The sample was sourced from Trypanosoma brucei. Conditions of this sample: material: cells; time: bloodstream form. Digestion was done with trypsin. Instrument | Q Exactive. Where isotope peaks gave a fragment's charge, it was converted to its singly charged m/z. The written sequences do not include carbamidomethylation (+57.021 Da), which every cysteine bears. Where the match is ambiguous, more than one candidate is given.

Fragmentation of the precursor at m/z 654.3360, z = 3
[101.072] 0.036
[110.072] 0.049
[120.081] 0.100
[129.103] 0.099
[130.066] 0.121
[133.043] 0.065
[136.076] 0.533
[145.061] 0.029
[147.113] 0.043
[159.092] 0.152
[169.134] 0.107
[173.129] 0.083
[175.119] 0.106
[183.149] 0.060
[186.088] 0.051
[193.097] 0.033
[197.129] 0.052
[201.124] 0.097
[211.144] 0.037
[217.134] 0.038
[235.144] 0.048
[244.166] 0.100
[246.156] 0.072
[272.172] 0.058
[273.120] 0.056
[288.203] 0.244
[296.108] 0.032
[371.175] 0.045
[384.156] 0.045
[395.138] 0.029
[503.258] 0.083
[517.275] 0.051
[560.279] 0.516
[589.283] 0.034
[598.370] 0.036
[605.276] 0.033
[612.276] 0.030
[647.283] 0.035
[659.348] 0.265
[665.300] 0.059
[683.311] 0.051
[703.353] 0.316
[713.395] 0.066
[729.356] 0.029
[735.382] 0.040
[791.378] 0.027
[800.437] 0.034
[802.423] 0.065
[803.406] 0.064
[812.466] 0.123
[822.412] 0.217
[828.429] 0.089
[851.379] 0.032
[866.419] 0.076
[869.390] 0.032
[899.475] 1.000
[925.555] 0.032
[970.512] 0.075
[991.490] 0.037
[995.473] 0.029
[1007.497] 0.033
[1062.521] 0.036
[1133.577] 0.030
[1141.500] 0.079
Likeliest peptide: VTKEPLCYAPVWNDLR [near certain]
Precursor error: -0.8 ppm
Explained intensity: 53%
Bonds covered: 9 of 15
Protein match: Glycerol kinase, glycosomal (GK, Q9NJP9)
Neutral mass: 1959.986 Da
Order not shown by the fragments: V1-T2, K3-C7, N13-D14
Explained peaks: 899.475 [y7], 136.076 [immonium Y], 703.353 [y5], 288.203 [y2], 159.092 [immonium W], 169.134 [PV-CO internal], 175.119 [y1], 201.124 [b2], 828.429 [b7], 173.129 [a2], 970.512 [y8], 133.043 [immonium C(cam)], 802.423 [y6], 183.149 [PL-CO internal], 197.129 [PV internal], 517.275 [y4], 371.175 [PLC internal], 991.490 [b8], 211.144 [PL internal], 1062.521 [b9], 800.437 [a7], 605.276 [PLCYA internal], 1133.577 [y9], 612.276 [PVWND internal], 395.138 [CYA internal]